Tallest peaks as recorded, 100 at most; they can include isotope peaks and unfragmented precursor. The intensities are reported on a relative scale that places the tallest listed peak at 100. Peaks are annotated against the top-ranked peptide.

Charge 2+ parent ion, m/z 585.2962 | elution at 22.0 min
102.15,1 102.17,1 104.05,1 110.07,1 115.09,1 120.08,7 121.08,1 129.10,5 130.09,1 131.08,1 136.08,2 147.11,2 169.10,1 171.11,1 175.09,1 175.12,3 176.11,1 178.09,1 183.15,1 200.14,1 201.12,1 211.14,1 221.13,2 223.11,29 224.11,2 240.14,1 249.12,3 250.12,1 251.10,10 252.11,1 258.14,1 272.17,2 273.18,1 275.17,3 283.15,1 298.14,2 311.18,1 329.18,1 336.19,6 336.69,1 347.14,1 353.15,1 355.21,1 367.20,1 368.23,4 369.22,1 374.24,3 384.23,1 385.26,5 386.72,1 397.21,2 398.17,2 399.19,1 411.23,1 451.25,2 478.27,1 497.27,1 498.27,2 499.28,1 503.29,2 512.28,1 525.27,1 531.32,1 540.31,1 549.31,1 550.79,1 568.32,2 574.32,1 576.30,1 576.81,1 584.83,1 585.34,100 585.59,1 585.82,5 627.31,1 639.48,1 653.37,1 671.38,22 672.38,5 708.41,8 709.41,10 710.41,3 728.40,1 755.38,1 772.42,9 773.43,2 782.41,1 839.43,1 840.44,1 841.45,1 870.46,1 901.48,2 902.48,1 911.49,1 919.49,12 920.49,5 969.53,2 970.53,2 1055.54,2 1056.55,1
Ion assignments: {"147.11": "y1", "275.17": "y3", "374.24": "y4", "503.29": "y5", "574.32": "y6", "671.38": "y7", "336.19": "y7++", "772.42": "y8", "386.72": "y8++", "919.49": "y9", "251.10": "b2", "398.17": "b3", "129.10": "y1-H2O", "130.09": "y1-NH3", "200.14": "y2-H2O", "201.12": "y2-NH3", "258.14": "y3-NH3", "653.37": "y7-H2O", "901.48": "y9-H2O", "451.25": "y9-H2O++", "223.11": "a2", "576.30": "p-H2O++", "169.10": "PA internal", "221.13": "FT-CO internal", "249.12": "FT internal", "298.14": "PAE internal", "397.21": "PAEV internal", "399.19": "TPAE internal", "525.27": "PAEVGA internal", "120.08": "imm. F", "136.08": "imm. Y", "121.08": "imm. F isotope", "224.11": "a2 isotope", "252.11": "b2 isotope", "336.69": "y7++ isotope", "672.38": "y7 isotope", "773.43": "y8 isotope", "902.48": "y9-H2O isotope", "920.49": "y9 isotope"}
Candidates:
- SYFTPAEVGAK (90%)
Mods: none
Chemical formula: C54H80N12O17
Share of listed intensity explained: 45%
Bonds covered: 8 of 10
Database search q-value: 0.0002
Source protein: Thiamine-monophosphate kinase (thiL, A0A4P6HK76)
Residues: 58-68

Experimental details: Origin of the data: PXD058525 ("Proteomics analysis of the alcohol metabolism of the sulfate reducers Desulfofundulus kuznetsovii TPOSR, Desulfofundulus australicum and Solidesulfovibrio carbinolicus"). Recorded for this sample: material: cells; genotype: wild type; treatment: electron donor: ethanol; dose: 20 mM; medium: sulfate basal medium with cobalt and vitamin B12; time: mid-exponential phase. Cleaved with trypsin. MS2 spectra: HCD, acquired on Orbitrap Exploris 480.